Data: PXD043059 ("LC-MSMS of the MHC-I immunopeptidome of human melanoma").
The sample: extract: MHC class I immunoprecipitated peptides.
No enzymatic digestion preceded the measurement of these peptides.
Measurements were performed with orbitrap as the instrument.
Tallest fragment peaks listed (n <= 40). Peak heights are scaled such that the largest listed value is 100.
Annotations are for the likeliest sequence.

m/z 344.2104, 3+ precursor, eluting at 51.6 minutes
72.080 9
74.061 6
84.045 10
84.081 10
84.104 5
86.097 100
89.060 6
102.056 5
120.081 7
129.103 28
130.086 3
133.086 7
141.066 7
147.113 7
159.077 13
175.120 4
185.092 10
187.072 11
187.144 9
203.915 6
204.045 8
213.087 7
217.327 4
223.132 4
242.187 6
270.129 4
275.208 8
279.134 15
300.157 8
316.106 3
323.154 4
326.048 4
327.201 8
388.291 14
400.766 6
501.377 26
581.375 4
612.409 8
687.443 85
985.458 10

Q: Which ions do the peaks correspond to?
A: 74.061 y1++, 84.045 E-H2O immonium, 84.081 K-NH3 immonium, 86.097 L/I immonium, 102.056 a1, 129.103 y1-H2O, 130.086 y1-NH3, 147.113 y1, 159.077 GE-CO internal, 187.072 GE internal, 213.087 b2-H2O, 242.187 LK internal, 275.208 y2, 300.157 IGE internal, 388.291 y3, 400.766 y7++, 501.377 y4, 612.409 y5-H2O, 687.443 y6

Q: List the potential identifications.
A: ETIGEILKK
Conf.: secure
Close rivals: none in contention

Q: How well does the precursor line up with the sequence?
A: Calculated m/z 344.2096 implies an error of +2.3 ppm.

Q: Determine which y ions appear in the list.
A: y1, y2, y3, y4, y6 and y7.